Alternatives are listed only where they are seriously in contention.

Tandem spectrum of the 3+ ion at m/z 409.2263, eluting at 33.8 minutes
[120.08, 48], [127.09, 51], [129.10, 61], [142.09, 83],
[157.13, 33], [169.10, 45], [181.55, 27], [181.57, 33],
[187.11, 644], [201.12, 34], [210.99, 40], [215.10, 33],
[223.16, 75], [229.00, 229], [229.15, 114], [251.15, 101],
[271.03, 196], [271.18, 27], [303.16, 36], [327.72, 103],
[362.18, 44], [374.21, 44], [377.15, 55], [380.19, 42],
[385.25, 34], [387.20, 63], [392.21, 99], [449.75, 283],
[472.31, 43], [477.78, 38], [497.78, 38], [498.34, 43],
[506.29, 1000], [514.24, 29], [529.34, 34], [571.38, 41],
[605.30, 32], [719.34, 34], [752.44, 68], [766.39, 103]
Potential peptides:
1. DVGGQDRIRPL	99%
Modified residues: none
Formula: C51H88N18O17
Mass error: -0.3 ppm
Backbone bonds with an ion: 6 of 10
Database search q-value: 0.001
From protein: ADP-ribosylation factor 4 (ARF4, P18085)
Species: Homo sapiens
Identified fragments:
- y2+, 229.15
- y3+, 385.25
- y4+, 498.34
- y5++, 327.72
- y8++, 477.78
- y9++, 506.29
- b2+, 215.10
- y6-NH3+, 752.44
- y9-NH3++, 497.78
- a2+, 187.11

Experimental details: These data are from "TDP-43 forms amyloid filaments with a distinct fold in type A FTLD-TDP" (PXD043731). The sample was taken from Homo sapiens. Enzymatic digestion was performed using chymotrypsin. Measured on Orbitrap Eclipse (HCD).